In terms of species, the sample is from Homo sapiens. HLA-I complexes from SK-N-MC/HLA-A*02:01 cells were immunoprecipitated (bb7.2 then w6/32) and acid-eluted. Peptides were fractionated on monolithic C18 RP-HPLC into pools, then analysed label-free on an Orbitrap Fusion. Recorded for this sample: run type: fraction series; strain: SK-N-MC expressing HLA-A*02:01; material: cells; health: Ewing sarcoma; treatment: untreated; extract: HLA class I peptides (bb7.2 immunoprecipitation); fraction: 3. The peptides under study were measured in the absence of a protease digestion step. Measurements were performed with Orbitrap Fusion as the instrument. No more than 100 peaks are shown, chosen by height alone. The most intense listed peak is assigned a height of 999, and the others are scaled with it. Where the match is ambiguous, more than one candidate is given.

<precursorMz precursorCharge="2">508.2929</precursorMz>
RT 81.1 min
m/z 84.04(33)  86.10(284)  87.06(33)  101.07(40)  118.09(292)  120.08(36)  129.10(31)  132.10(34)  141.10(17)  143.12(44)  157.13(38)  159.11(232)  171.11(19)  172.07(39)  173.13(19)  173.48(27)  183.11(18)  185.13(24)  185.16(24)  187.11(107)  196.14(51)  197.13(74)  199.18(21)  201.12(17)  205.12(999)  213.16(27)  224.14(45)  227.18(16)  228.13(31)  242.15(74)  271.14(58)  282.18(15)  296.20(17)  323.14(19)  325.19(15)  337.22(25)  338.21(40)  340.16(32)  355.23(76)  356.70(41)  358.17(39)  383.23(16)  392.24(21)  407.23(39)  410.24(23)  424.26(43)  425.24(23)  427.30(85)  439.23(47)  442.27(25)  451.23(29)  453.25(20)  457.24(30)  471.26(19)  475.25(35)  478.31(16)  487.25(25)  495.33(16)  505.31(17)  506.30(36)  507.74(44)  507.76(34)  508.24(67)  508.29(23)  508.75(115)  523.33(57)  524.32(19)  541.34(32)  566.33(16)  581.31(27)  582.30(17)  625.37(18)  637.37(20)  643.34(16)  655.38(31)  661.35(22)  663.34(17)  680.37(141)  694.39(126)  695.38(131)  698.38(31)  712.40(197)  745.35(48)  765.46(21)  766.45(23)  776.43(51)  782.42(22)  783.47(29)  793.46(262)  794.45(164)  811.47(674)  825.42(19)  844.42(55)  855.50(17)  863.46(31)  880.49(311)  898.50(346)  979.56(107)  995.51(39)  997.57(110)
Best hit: QLLSVNGVSV - 99%
Formula: C44H78N12O15
Theoretical neutral mass: 1014.5710 Da
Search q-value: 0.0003
Order taken from the database: Q1-L2
Labelled peaks: 118.09 y1, 205.12 y2, 475.25 y5, 661.35 y7, 242.15 b2, 355.23 b3, 442.27 b4, 541.34 b5, 655.38 b6, 712.40 b7, 811.47 b8, 898.50 b9, 187.11 y2-H2O, 457.24 y5-H2O, 643.34 y7-H2O, 224.14 b2-H2O, 337.22 b3-H2O, 338.21 b3-NH3, 424.26 b4-H2O, 425.24 b4-NH3, 523.33 b5-H2O, 637.37 b6-H2O, 694.39 b7-H2O, 695.38 b7-NH3, 793.46 b8-H2O, 880.49 b9-H2O, 101.07 a1, 783.47 a8, 508.29 precursor++, 172.07 int(NG), 173.13 int(LS-CO), 183.11 int(LS-H2O), 199.18 int(LL-CO), 201.12 int(LS), 227.18 int(LL), 271.14 int(VNG), 358.17 int(SVNG), 84.04 Imm-Q-NH3, 86.10 Imm-L/I, 87.06 Imm-N